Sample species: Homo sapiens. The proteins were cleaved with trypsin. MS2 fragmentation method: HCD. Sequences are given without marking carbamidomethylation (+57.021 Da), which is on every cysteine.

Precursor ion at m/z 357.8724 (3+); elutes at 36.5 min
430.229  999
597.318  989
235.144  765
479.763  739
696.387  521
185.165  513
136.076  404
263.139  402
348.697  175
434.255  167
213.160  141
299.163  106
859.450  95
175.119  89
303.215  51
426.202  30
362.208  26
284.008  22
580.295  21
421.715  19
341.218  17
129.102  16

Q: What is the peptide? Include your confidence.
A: {"IVYVYMKR": "99%"}

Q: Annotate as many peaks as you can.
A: 136.076 = Imm-Y; 175.119 = y1; 185.165 = a2; 213.160 = b2; 235.144 = int VY-28; 263.139 = int VY; 299.163 = y4^2+; 303.215 = y2; 348.697 = y5^2+; 362.208 = int VYV; 421.715 = y6-17^2+; 426.202 = int YVY; 430.229 = y6^2+; 434.255 = y3; 479.763 = y7^2+; 580.295 = y4-17; 597.318 = y4; 696.387 = y5; 859.450 = y6

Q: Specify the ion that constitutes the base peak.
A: At m/z 430.229: y6^2+, corresponding to the last 6 residues (YVYMKR), charge 2+.

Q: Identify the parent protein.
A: Protein SSX3 (SSX3, Q99909), residues 46 to 53.